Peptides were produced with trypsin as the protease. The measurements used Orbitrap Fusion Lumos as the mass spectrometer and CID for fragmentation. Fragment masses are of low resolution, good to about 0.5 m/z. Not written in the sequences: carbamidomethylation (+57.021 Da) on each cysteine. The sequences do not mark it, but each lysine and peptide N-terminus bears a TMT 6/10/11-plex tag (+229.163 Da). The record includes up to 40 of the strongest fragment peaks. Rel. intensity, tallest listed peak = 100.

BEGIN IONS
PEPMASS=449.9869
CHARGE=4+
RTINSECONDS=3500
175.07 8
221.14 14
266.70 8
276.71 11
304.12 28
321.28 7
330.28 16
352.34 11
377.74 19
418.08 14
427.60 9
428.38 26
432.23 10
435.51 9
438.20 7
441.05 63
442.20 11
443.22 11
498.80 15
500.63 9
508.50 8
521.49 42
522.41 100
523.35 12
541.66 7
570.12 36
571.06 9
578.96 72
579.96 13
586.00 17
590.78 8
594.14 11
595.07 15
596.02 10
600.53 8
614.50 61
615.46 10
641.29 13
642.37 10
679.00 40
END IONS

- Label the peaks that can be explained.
  m/z 175.07: y1
m/z 304.12: y2
m/z 441.05: y3
m/z 221.14: y3++
m/z 570.12: y4
m/z 641.29: y5
m/z 377.74: y6++
m/z 521.49: y9++
m/z 330.28: b3++
m/z 522.41: b7++
m/z 578.96: b8++
m/z 614.50: b9++
m/z 679.00: b10++
m/z 498.80: b11+++
m/z 541.66: b12+++
m/z 571.06: y4 isotope

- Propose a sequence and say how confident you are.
  #1 WSRPGTELAEHER	99%